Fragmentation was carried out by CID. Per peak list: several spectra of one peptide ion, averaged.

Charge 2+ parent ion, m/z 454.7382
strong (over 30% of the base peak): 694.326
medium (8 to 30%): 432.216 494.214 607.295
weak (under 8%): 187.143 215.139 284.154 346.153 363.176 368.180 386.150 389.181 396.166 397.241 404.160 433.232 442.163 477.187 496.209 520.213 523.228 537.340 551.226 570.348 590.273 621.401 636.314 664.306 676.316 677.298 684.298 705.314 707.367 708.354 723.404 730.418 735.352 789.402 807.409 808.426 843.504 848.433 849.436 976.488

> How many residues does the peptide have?
Number of residues: 8.

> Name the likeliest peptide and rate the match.
TLSLMGMR (prob. 99%)

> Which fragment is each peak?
{"694.33": "y6", "607.30": "y5", "494.21": "y4", "807.41": "y7", "676.32": "y6-H2O", "477.19": "y4-NH3", "363.18": "y3", "215.14": "b2", "187.14": "a2", "397.24": "b4-H2O", "346.15": "y3-NH3", "677.30": "y6-NH3", "284.15": "b3-H2O", "590.27": "y5-NH3", "389.18": "int(SLMG)", "808.43": "y7 isotope", "789.40": "y7-H2O"}

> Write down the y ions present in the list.
y3, y4, y5, y6 and y7.

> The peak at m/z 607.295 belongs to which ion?
Identity of m/z 607.295: y5 - the last 5 residues (LMGMR), charge 1+.

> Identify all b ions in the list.
b2.